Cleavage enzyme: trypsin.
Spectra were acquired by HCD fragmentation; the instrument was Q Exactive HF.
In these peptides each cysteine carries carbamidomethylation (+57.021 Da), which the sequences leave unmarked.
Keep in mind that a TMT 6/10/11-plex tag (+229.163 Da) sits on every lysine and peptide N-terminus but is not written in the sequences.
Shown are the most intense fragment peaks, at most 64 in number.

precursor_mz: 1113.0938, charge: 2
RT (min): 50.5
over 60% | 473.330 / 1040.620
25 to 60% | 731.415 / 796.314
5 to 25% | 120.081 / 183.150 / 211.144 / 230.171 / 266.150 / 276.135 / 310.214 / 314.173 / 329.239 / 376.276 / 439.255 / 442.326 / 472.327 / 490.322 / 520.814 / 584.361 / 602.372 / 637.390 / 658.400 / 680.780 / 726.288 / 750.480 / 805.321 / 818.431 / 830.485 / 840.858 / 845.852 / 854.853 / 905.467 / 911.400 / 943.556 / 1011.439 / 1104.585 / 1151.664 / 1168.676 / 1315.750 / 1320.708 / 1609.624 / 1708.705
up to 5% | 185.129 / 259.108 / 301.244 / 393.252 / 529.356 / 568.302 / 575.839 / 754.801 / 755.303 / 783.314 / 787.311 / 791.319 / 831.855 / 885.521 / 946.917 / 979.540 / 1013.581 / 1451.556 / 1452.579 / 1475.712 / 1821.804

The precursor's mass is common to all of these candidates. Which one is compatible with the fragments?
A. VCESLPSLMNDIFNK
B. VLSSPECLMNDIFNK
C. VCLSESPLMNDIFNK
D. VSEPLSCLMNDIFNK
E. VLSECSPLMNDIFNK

The peptide is VLSECSPLMNDIFNK (E).

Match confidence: 0.99
Labelled peaks: 120.081 (imm(F)) | 230.171 (whole tag) | 301.244 (a1) | 329.239 (b1) | 376.276 (y1) | 442.326 (b2) | 490.322 (y2) | 529.356 (b3) | 637.390 (y3) | 658.400 (b4) | 750.480 (y4) | 818.431 (b5) | 905.467 (b6) | 979.540 (y6) | 1104.585 (parent-NH3++) | 1320.708 (y9) | 1475.712 (b11)